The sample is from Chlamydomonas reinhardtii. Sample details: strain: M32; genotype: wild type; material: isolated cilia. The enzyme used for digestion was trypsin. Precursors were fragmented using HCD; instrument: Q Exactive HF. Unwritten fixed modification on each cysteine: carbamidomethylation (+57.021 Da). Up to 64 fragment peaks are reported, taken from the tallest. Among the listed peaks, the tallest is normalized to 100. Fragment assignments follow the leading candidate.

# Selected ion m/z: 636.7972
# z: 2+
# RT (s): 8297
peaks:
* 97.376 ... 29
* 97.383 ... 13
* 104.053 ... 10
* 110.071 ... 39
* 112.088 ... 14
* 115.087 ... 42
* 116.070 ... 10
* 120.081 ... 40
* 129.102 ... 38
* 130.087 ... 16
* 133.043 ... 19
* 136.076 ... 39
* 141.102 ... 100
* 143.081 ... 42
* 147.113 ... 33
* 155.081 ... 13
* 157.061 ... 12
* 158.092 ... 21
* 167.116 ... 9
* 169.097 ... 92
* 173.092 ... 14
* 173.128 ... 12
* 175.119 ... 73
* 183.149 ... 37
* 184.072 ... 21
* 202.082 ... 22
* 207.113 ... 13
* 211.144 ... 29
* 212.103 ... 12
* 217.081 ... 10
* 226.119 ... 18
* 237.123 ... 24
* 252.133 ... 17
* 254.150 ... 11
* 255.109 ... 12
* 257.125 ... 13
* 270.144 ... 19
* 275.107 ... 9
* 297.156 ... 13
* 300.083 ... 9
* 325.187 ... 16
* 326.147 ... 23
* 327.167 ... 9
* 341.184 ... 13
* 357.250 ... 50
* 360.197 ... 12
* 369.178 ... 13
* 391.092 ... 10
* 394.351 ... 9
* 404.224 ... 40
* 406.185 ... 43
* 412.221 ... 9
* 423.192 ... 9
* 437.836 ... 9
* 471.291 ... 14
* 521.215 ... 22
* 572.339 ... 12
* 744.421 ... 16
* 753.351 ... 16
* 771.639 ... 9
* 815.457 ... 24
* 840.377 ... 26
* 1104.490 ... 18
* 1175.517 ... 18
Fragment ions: 175.119 y1 +R; 404.224 y3 +TQ; 753.351 y6 +SFD; 840.377 y7 +S; 1104.490 y9 +TY; 1175.517 y10 +A; 169.097 b2 +PA; 270.144 b3 +T; 158.092 y1-NH3; 252.133 b3-H2O; 141.102 a2; 112.088 R-NH3 immonium; 120.081 F immonium; 136.076 Y immonium
First choice: PATYSSFDTQR
Conf.: very strong
Modifications: none | Formula: C55H81N15O20 | Monoisotopic mass: 1271.5782 Da | Matched intensity: 36% | Bond coverage: 7 of 10 | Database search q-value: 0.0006 | Protein: Uncharacterized protein (CHLRE_06g283100v5, A8J250) | Taxon: Chlamydomonas reinhardtii | Neutral mass: 1271.580 Da | Peptide ends: one end was not made by the enzyme | Stretches of unproven order: S6-D8, T9-Q10